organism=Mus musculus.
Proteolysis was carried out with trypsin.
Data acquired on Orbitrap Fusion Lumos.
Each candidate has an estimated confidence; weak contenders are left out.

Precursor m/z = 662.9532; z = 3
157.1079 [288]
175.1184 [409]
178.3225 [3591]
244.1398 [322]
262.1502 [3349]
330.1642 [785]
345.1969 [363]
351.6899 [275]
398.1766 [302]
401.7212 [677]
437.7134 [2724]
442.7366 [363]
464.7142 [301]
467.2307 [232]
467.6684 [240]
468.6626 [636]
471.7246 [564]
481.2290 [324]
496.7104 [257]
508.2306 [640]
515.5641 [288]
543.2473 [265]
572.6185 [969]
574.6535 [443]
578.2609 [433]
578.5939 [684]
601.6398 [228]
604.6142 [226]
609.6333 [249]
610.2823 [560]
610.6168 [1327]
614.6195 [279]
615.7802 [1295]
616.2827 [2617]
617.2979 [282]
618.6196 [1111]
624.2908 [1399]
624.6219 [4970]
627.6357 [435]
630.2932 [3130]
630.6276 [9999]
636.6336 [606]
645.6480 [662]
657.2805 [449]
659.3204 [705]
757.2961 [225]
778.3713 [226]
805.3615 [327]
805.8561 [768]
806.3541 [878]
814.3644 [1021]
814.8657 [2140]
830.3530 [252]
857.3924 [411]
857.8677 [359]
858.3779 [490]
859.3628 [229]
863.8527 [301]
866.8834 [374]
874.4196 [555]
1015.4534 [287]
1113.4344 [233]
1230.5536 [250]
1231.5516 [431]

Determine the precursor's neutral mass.
1985.838 Da; that is (m/z − 1.00728) times 3.

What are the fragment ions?
- y(1), 175.1184
- y(2), 262.1502
- y(6), 757.2961
- y(10), 1113.4344
- b(1), 345.1969
- b(5)^2+, 351.6899
- b(7), 874.4196
- b(7)^2+, 437.7134
- b(8)^2+, 481.2290
- b(11), 1230.5536
- b(11)^2+, 615.7802
- y(1)-H2O, 157.1079
- y(2)-H2O, 244.1398
- y(6)-H3PO4, 659.3204
- y(6)-H3PO4^2+, 330.1642
- y(9)-H3PO4^2+, 464.7142
- y(10)-H3PO4, 1015.4534
- y(10)-H3PO4^2+, 508.2306
- b(7)-NH3, 857.3924
- b(15)-H3PO4^2+, 814.3644
- precursor-H3PO4^3+, 630.2932
- precursor-NH3^3+, 657.2805

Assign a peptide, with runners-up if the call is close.
1. [TMT6plex]-DGGSRGDSPGDS[Phospho]RGDSR	almost certain, 98%